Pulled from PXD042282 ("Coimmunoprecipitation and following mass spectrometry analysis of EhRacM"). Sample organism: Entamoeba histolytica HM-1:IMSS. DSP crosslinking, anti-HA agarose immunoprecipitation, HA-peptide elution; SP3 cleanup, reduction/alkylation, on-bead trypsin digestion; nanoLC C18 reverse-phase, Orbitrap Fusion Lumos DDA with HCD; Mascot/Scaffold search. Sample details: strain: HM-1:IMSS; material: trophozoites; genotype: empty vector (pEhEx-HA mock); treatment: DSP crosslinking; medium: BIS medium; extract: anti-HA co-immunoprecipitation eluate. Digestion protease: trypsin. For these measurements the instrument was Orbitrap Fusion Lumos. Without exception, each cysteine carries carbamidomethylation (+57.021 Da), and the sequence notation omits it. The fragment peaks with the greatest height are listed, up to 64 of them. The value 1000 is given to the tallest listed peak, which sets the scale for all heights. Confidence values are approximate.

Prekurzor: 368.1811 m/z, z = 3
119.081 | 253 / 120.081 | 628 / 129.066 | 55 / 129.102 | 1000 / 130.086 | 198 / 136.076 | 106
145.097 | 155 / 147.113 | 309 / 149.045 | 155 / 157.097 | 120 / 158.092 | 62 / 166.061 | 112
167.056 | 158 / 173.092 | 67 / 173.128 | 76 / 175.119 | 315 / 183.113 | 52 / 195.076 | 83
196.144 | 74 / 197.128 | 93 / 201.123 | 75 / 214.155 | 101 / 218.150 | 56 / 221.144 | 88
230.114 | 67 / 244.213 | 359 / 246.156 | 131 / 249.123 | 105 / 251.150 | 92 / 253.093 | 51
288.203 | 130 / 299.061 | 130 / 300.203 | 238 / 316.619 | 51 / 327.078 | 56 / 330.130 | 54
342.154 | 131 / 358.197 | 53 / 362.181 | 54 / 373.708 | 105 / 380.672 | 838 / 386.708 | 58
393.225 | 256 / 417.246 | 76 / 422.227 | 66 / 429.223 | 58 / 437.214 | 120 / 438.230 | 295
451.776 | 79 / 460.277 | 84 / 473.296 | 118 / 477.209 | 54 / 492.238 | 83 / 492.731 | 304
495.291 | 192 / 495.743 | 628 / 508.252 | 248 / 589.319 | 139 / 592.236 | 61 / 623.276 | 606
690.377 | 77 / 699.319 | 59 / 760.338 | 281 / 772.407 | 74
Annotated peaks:
y1 +R: 175.12
y2 +A: 246.16
y3 +F: 393.23
y4 +D: 508.25
y5 +D: 623.28
y6 +H: 760.34
y6++: 380.67
y7++ +I: 437.21
b2 +TQ: 230.11
y1-NH3: 158.09
y8-H2O++: 492.24
y8-NH3++: 492.73
parent-H2O+++: 362.18
F immonium: 120.08
Proposed peptide: TQIHDDFAR
Certainty: very high, 99%
PTMs: none | Chemical formula: C47H71N15O16 | Intensity explained: 36% | Cleavages seen: 7 of 8 | Observed mass: 1101.521 Da